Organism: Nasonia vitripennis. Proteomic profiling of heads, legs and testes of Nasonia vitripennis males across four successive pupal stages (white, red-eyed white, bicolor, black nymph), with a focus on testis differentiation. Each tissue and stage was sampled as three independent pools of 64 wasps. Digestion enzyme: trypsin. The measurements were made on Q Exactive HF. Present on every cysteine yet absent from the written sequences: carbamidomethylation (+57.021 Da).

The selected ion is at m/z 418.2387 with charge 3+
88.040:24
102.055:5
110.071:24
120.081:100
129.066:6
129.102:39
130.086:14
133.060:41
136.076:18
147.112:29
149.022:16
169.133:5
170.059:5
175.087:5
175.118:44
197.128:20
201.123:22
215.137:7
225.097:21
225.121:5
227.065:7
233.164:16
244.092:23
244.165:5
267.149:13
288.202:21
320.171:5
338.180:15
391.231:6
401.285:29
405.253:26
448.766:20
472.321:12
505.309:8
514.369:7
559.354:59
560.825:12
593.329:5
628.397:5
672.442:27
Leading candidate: DQLSHISALLR
How sure: confident
Modified residues: none | Theoretical neutral mass: 1251.6935 Da | Mass error: +0.6 ppm | Bond coverage: 9 of 10 | Protein: Dolichyl-diphosphooligosaccharide--protein glycosyltransferase subunit 1 (100116460, A0A7M7J4Z7) | Protein positions: 71-81
Assigned peaks: 559.354 [y5], 175.118 [y1], 401.285 [y3], 672.442 [y6], 405.253 [y7^2], 88.040 [a1], 110.071 [imm H], 244.092 [b2], 201.123 [internal LS], 225.097 [internal SH], 288.202 [y2], 448.766 [y8^2], 338.180 [internal LSH], 472.321 [y4], 560.825 [y10-17^2], 505.309 [y9^2], 227.065 [b2-17], 320.171 [internal LSH-18]